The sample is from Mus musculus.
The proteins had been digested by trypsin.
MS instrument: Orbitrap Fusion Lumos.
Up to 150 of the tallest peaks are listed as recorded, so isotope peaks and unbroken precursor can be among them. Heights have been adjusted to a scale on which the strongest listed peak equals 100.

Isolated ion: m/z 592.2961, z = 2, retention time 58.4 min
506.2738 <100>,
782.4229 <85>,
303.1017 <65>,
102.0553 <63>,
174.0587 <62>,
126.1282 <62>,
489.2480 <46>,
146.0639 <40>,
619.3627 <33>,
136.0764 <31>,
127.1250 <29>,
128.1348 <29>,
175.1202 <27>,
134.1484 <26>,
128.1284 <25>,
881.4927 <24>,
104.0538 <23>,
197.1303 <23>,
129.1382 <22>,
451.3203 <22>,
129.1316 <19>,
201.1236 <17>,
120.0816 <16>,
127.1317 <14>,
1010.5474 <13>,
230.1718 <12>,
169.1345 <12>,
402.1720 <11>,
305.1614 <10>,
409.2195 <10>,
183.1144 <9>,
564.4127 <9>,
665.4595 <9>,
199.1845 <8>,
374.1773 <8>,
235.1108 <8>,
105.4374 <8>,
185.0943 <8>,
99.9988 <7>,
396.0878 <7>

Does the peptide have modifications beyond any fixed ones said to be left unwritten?
Yes. Present: acetylation on the N-terminus.

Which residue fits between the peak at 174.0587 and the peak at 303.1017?
The gap is 129.0430, which matches glutamate (E), residue mass 129.0426.

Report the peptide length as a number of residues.
Residue count: 9.

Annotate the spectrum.
175.1202 → y1 +R
409.2195 → y3 +SF
506.2738 → y4 +P
619.3627 → y5 +I
782.4229 → y6 +Y
881.4927 → y7 +V
1010.5474 → y8 +E
174.0587 → b1 +[Acetyl]-M
303.1017 → b2 +E
402.1720 → b3 +V
305.1614 → y2-NH3
489.2480 → y4-NH3
146.0639 → a1
374.1773 → a3
185.0943 → int PS
235.1108 → int SF
102.0553 → Imm-E
104.0538 → Imm-M
120.0816 → Imm-F
136.0764 → Imm-Y
126.1282 → reporter
127.1250 → reporter
127.1317 → reporter
128.1284 → reporter
128.1348 → reporter
129.1316 → reporter
129.1382 → reporter
134.1484 → reporter

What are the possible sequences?
[Acetyl]-MEVYIPSFR (confidence 99%)

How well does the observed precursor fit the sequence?
Referenced to the computed m/z of 592.2944, the error is +2.8 ppm.

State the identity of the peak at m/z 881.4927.
The m/z 881.4927 peak is y7, meaning the last 7 residues (VYIPSFR), charge 1+.

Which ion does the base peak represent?
At m/z 506.2738: y4, corresponding to the last 4 residues (PSFR), charge 1+.